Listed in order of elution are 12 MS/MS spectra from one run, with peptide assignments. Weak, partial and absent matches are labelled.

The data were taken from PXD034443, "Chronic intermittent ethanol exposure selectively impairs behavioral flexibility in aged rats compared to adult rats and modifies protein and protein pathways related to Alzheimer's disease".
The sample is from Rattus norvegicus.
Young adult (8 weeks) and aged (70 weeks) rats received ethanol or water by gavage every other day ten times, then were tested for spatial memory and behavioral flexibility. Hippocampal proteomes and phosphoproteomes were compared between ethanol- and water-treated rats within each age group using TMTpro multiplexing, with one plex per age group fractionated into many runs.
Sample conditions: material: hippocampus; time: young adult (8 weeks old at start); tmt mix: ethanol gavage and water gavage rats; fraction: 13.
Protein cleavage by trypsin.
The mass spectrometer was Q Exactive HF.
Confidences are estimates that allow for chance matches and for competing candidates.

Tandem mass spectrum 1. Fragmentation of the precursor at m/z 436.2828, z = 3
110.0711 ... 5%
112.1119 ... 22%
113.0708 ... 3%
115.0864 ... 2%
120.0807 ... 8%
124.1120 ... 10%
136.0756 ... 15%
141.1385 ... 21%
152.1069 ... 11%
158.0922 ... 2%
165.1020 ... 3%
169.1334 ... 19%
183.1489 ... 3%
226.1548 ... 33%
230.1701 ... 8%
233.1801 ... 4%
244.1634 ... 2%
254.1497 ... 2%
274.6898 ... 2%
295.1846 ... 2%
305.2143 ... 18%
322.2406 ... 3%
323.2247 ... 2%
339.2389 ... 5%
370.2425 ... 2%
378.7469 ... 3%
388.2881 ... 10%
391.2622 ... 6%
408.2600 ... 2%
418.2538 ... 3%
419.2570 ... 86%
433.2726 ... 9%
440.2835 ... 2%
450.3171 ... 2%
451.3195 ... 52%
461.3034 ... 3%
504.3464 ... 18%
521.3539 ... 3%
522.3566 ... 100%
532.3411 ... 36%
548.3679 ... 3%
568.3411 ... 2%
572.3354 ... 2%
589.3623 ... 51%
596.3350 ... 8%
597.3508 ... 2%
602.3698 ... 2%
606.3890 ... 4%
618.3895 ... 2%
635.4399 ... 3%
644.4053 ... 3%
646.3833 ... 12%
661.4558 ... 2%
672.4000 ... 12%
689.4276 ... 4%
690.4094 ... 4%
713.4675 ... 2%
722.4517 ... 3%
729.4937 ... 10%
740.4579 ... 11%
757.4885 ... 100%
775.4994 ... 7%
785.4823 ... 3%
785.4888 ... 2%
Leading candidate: (+304.21)-NLGT(-18.01)IAK(+304.21) - 85% / something unlisted - 15%
Assigned peaks:
757.49	y5-H2O
522.36	y2
419.26	b1
451.32	y1
589.36	b3
532.34	b2
305.21	cleaved tag
504.35	a2
672.40	b4
775.50	y5
391.26	a1
785.48	b5
635.44	y3
644.41	a4
572.34	b3-NH3
254.15	LGT(-18.01) internal

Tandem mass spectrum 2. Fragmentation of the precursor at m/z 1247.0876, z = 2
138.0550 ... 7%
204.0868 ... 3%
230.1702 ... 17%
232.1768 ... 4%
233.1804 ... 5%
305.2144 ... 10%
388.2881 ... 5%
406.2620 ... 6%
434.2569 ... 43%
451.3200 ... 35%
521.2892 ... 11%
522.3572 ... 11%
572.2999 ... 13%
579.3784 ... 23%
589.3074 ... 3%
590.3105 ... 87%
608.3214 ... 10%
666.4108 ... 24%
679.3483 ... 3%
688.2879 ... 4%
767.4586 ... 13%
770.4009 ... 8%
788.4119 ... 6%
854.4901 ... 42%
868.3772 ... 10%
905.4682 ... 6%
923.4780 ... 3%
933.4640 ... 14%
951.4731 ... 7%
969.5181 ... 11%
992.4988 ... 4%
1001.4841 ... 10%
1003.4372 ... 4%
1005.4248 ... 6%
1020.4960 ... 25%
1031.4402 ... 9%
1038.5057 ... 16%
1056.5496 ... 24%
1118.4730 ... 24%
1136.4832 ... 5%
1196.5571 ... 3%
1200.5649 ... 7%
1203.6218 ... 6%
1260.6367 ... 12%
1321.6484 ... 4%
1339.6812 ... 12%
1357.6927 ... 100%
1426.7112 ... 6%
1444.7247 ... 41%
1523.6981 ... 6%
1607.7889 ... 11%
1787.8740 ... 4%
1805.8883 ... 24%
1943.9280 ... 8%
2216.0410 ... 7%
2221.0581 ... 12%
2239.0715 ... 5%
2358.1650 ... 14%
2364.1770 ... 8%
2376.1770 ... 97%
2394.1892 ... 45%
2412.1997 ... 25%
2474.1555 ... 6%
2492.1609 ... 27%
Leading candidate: (+304.21)-ESS(+79.97)PTYSPGFSDSTSGAK(+304.21) - 99%
Assigned peaks:
1357.69	y11
590.31	b3-H3PO4
434.26	b1
854.49	y6
1444.72	y12
451.32	y1
1056.55	y8
1118.47	b7-H2O
666.41	y4
1805.89	y15
579.38	y3
1038.51	b7-H3PO4
767.46	y5
1260.64	y10
1339.68	y11-H2O
521.29	b2
969.52	y7
1607.79	y13
522.36	y2
305.21	cleaved tag
868.38	b5-H2O
1031.44	b6-H2O
951.47	b6-H3PO4
1203.62	y9
1426.71	y12-H2O
406.26	a1
788.41	b5-H3PO4
1136.48	b7
1787.87	y15-H2O
688.29	b3
679.35	y11²⁺

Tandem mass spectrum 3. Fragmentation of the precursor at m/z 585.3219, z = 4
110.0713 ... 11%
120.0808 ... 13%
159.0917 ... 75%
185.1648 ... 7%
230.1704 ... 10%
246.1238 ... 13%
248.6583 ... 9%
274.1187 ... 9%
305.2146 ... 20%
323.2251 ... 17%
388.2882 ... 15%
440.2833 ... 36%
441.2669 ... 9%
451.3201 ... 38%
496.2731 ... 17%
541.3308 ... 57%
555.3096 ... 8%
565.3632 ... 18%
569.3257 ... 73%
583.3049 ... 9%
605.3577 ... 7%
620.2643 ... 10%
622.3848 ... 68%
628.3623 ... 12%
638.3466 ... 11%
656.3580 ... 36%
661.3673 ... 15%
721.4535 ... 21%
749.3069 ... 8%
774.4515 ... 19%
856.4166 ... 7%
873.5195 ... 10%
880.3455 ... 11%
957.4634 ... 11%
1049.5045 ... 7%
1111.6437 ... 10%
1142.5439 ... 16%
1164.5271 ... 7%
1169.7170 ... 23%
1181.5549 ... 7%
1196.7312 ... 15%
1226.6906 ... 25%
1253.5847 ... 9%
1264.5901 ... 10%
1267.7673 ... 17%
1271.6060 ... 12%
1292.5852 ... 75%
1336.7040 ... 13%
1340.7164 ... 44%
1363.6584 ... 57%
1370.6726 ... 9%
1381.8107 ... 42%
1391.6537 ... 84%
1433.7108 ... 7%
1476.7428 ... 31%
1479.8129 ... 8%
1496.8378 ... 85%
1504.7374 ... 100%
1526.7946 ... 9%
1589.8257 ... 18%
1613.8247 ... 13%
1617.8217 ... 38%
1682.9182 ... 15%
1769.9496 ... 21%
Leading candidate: no confident match

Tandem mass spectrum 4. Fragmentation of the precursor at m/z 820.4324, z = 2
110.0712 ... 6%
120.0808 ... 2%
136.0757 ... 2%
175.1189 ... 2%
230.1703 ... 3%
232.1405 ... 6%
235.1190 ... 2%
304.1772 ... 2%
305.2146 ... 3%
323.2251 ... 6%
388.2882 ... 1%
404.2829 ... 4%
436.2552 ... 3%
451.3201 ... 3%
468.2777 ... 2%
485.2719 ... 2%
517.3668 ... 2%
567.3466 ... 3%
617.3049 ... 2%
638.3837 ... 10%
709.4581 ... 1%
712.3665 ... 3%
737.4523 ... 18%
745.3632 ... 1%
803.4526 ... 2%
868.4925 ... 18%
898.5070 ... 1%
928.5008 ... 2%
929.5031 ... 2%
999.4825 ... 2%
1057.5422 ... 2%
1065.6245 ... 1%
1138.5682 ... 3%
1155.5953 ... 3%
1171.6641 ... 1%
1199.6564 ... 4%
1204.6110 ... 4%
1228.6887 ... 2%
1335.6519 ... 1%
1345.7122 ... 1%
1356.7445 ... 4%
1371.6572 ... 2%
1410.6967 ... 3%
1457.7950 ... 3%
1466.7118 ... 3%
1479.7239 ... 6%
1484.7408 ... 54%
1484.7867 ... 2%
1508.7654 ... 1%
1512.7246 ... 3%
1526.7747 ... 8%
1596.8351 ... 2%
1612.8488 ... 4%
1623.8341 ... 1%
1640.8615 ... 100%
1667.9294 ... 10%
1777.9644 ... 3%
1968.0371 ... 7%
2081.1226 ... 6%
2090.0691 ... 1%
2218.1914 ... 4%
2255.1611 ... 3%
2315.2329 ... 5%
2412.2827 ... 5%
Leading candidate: (+304.21)-MFEWTRPQQL - 90%
Assigned peaks:
1204.61	y9
1155.60	b6
305.21	cleaved tag
1138.57	b6-NH3
712.37	b3
436.26	b1
120.08	imm(F)
929.50	y7 isotope
485.27	y4
928.50	y7
1057.54	y8
1508.77	b9

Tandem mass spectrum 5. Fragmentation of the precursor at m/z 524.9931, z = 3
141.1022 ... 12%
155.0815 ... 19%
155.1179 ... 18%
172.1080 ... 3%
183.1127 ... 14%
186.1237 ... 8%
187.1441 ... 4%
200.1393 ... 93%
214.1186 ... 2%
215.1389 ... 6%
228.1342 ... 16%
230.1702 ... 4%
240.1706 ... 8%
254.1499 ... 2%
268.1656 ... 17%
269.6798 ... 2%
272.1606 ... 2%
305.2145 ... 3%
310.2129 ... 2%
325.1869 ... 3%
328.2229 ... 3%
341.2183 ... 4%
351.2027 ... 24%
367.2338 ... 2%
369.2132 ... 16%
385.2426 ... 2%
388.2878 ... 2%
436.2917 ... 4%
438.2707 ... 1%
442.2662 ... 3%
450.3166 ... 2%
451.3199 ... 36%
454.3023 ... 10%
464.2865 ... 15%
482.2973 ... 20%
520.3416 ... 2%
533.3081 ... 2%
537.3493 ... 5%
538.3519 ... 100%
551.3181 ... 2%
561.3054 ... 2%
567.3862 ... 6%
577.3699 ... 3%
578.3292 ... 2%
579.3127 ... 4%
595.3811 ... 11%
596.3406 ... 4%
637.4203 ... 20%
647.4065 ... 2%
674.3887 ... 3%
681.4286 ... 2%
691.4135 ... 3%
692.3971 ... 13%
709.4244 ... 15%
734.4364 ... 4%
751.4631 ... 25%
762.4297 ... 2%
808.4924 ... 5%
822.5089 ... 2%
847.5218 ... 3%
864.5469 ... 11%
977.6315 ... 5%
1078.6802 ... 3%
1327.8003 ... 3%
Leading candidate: NIPGITLLNVSK(+304.21) - 99%
Assigned peaks:
538.35	y2
200.14	a2
451.32	y1
751.46	y4
482.30	PGITL internal
637.42	y3
155.08	PG internal
268.17	IPG internal
228.13	b2
369.21	PGIT internal
709.42	b7
692.40	b7-NH3
864.55	y5
595.38	PGITLL internal
186.12	NV-CO internal
215.14	IT internal
977.63	y6
596.34	b6
579.31	b6-NH3
341.22	LLN internal
734.44	y4-NH3
187.14	IT-CO internal
305.21	cleaved tag
691.41	b7-H2O
325.19	b3
1078.68	y7
442.27	TLLN internal
328.22	ITL internal
847.52	y5-NH3
272.16	GIT internal
269.68	y2²⁺
681.43	a7
520.34	y2-H2O
214.12	NV internal
822.51	b8
254.15	GIT-H2O internal
367.23	y4-H2O²⁺
385.24	GITL internal
578.33	b6-H2O
310.21	ITL-H2O internal

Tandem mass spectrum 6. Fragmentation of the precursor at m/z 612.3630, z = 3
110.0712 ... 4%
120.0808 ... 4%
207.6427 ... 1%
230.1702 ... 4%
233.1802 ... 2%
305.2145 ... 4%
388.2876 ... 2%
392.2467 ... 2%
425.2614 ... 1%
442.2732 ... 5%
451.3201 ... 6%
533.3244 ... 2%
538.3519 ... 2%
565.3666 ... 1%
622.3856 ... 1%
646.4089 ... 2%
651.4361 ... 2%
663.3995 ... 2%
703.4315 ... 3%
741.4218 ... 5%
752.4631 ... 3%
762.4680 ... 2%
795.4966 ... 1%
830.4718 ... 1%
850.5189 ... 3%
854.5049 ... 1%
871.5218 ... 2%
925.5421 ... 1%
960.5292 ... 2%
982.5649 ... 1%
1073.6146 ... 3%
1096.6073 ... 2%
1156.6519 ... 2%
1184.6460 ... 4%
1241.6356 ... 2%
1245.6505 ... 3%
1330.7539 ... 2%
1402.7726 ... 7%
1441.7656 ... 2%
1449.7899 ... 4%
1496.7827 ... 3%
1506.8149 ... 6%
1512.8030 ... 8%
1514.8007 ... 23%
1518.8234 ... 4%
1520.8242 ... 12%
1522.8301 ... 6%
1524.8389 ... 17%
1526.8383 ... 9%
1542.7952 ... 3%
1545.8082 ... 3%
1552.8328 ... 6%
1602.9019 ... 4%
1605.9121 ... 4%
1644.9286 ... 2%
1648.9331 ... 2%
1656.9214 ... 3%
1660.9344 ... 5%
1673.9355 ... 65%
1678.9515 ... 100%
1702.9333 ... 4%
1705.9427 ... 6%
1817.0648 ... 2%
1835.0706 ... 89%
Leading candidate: (+304.21)-SLSAVLSAELSK(+304.21) and a sodium ion in place of a proton (+21.982 Da), position not fixed by the fragments - 40% / something unlisted - 60%
Assigned peaks:
1835.07	prec
451.32	y1
305.21	cleaved tag
1184.65	b9
1073.61	y7
960.53	y6
663.40	b4
1330.75	y10
651.44	y3
762.47	b5
392.25	b1
538.35	y2
1156.65	a9

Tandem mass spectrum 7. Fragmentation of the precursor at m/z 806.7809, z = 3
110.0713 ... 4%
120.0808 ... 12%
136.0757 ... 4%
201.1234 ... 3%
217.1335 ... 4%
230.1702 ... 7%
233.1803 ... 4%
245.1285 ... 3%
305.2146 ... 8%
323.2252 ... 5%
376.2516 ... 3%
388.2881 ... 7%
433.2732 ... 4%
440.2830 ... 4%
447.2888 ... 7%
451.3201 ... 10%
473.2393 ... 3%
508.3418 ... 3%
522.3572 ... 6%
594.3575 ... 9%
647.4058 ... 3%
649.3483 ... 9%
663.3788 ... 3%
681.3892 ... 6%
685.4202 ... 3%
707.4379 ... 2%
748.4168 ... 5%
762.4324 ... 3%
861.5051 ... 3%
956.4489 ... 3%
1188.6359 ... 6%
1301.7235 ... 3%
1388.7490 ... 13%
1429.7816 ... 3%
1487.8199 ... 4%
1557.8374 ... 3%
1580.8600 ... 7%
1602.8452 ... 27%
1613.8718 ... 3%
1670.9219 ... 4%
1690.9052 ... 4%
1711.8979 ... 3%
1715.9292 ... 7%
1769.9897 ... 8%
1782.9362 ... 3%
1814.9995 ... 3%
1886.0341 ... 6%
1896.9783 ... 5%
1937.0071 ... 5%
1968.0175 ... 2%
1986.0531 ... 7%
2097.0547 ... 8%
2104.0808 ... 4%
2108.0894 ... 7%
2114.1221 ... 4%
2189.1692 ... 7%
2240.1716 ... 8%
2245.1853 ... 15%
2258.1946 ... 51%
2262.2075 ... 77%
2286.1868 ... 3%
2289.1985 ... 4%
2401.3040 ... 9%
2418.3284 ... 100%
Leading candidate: no reliable match

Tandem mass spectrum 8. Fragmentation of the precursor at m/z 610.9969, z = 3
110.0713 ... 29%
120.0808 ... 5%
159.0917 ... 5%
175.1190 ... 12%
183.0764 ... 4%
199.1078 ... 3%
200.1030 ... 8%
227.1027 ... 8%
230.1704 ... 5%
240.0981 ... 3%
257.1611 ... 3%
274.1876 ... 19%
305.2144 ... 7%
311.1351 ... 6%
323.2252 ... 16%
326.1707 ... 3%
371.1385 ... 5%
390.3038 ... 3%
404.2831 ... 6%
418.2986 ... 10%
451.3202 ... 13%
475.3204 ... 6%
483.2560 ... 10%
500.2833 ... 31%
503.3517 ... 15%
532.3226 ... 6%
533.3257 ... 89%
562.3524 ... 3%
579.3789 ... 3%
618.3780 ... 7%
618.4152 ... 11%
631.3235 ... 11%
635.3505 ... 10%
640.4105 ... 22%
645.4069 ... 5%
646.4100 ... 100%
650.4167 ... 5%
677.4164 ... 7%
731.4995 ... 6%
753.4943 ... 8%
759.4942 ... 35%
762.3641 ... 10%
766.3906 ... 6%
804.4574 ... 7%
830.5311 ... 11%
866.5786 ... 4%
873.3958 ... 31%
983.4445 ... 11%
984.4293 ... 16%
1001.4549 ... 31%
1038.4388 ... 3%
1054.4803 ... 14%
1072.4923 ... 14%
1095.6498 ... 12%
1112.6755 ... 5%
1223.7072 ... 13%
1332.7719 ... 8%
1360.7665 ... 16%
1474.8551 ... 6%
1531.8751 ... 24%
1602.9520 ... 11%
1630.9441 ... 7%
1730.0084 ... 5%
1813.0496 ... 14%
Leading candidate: (+304.21)-LDLIAQQ(-17.03)MMPEVR - 50% / (+304.21)-LDLIAQ(-17.03)QMMPEVR - 20% / something unlisted - 30%
Positional isomers that this scan does not fully resolve.
Assigned peaks (top candidate):
646.41	b3
533.33	b2
759.49	b4
873.40	y7
500.28	y4
1001.45	y8
274.19	y2
984.43	y8-NH3
1072.49	y9
1054.48	y9-H2O
175.12	y1
631.32	y5
830.53	b5
983.44	y8-H2O
618.42	a3
483.26	y4-NH3
762.36	y6
418.30	b1
227.10	PE internal
200.10	AQ internal
305.21	cleaved tag
311.14	AQQ(-17.03) internal
731.50	a4
371.14	QQ(-17.03)M internal
326.17	PEV internal
240.10	QQ(-17.03) internal
257.16	y2-NH3
390.30	a1
199.11	PE-CO internal

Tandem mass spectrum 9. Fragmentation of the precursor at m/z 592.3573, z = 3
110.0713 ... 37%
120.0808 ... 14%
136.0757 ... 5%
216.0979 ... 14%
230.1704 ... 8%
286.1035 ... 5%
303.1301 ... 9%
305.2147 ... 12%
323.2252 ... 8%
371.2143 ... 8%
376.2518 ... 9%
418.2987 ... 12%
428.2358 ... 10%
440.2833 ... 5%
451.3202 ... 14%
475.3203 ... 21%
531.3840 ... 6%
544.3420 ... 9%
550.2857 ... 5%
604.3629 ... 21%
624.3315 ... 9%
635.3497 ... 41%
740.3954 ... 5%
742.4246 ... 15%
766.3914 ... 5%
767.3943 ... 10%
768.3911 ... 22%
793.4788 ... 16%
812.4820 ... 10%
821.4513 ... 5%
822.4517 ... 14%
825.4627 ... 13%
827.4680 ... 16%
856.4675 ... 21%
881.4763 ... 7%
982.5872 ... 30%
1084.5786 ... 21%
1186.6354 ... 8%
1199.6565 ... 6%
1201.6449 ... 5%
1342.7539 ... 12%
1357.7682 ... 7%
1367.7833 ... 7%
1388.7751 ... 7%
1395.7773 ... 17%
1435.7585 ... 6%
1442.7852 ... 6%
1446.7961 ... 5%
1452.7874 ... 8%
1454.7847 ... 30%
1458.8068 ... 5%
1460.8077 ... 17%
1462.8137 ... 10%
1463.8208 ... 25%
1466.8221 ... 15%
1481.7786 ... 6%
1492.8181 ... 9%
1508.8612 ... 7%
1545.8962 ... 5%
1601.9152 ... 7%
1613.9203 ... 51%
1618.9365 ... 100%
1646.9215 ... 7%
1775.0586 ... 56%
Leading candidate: (+304.21)-ILFDGIPLEK(+304.21) + a sodium ion in place of a proton (+21.982 Da) (site open) - 40% / something unlisted - 60%
Assigned peaks:
1775.06	prec
982.59	y6
793.48	b4
451.32	y1
120.08	imm(F)
305.21	cleaved tag
418.30	b1
812.48	y4
1357.77	y9
531.38	b2

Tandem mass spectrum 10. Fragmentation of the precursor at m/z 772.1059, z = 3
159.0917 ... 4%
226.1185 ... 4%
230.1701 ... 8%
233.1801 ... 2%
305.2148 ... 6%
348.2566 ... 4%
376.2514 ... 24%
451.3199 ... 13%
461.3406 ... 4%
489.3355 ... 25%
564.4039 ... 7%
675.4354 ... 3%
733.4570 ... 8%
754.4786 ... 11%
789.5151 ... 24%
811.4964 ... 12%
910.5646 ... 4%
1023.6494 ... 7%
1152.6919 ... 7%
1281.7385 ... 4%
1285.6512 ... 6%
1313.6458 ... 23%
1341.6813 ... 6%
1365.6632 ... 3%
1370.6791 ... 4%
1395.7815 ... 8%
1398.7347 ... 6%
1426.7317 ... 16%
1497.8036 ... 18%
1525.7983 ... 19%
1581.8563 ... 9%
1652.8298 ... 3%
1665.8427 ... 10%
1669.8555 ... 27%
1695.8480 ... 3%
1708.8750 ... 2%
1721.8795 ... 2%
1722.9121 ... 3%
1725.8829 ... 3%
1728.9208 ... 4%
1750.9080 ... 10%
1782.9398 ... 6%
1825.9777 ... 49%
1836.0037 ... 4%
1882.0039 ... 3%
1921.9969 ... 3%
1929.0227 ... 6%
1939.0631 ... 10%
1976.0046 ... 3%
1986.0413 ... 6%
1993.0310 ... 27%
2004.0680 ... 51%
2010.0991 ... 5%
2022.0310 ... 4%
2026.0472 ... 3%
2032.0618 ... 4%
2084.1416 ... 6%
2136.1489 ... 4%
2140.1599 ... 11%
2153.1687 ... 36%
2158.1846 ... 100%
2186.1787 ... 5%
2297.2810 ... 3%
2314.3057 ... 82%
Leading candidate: (+304.21)-ALPFWNEEIVPQIK(+304.21), carrying a sodium ion in place of a proton (+21.982 Da) at an undetermined site - 90%
Assigned peaks:
2314.31	prec
1825.98	y12
489.34	b2
376.25	b1
789.52	y4
1313.65	b8
1525.80	b10
1497.80	a10
1426.73	b9
451.32	y1
1750.91	b12
1939.06	y13
1581.86	y10
1395.78	y9
733.46	b4
564.40	y2
1152.69	y7
1285.65	a8
1398.73	a9
305.21	cleaved tag
348.26	a1
1728.92	y11
461.34	a2
159.09	imm(W)
1281.74	y8
675.44	y3-NH3
1722.91	a12

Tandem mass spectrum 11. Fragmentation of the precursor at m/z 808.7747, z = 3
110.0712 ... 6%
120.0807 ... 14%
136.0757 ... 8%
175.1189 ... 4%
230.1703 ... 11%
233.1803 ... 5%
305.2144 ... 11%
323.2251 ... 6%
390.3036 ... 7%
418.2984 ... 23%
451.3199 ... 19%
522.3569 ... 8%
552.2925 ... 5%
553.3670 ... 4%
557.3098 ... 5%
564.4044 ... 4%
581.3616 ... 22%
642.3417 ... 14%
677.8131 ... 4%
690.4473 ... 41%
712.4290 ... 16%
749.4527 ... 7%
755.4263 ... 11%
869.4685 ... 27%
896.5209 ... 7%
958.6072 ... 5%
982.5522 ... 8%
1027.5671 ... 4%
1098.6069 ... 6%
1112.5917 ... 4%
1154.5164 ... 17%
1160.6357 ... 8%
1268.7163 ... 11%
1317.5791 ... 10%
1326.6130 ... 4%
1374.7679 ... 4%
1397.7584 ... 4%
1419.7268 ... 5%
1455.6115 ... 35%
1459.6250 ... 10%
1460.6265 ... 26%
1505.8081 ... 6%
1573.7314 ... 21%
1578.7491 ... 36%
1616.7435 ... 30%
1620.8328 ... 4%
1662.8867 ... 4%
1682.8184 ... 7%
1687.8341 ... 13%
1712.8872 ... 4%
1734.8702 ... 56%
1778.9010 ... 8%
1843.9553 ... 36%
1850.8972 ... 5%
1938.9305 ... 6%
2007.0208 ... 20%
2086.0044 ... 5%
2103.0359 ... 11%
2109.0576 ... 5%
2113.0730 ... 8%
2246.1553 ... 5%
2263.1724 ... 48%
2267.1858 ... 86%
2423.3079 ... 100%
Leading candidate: (+304.21)-LYPAFMEGIALSDPAAK(+304.21) + a sodium ion in place of a proton (+21.982 Da) (site open) - 90%
Assigned peaks:
1734.87	b13
690.45	y4
1843.96	y15
418.30	b1
581.36	b2
2007.02	y16
451.32	y1
120.08	imm(F)
305.21	cleaved tag
1268.72	y10
136.08	imm(Y)
522.36	y2
390.30	a1
749.45	b4
896.52	b5
1098.61	y8
1397.76	b10
553.37	a2
1027.57	b6

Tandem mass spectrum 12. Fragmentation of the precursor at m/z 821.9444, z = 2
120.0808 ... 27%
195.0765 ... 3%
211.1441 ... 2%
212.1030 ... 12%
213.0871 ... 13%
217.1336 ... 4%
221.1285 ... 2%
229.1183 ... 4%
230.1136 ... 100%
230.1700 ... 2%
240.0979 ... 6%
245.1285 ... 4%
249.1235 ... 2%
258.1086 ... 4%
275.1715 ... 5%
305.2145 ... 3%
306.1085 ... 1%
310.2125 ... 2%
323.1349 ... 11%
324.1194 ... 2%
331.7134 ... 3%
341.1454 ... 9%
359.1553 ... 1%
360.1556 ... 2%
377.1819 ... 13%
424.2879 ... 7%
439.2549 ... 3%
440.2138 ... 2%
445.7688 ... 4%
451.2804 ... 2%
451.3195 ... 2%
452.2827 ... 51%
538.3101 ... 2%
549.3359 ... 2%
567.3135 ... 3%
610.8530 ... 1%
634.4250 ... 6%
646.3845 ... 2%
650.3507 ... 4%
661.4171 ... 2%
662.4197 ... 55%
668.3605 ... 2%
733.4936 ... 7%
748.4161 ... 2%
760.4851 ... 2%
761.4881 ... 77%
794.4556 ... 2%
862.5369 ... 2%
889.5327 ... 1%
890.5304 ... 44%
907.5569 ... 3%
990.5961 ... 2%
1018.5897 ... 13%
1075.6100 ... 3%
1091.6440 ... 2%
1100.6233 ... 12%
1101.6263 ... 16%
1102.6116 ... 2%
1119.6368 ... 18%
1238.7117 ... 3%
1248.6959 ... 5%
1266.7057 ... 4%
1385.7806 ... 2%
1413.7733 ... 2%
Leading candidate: (+304.21)-FPLVEQTFFPN - 99%
Assigned peaks:
230.11	y2
761.49	b4
662.42	b3
452.28	b1
890.53	b5
120.08	imm(F)
1119.64	b7
1101.63	b7-H2O
213.09	y2-NH3
377.18	y3
1018.59	b6
212.10	y2-H2O
341.15	EQT-H2O internal
424.29	a1
733.49	a4
634.43	a3
240.10	EQ-H2O internal
1248.70	b8-H2O
1266.71	b8
258.11	EQ internal
229.12	VE internal
245.13	FP internal
217.13	FP-CO internal
1238.71	a8
305.21	cleaved tag
439.25	PLVE internal
567.31	PLVEQ internal
549.34	b2
668.36	PLVEQT internal
862.54	a5
221.13	TF-CO internal
249.12	TF internal
310.21	PLV internal
211.14	PL internal
1385.78	a9
990.60	a6
1413.77	b9
1102.61	b7-NH3
1091.64	a7
360.16	y3-NH3
359.16	EQT internal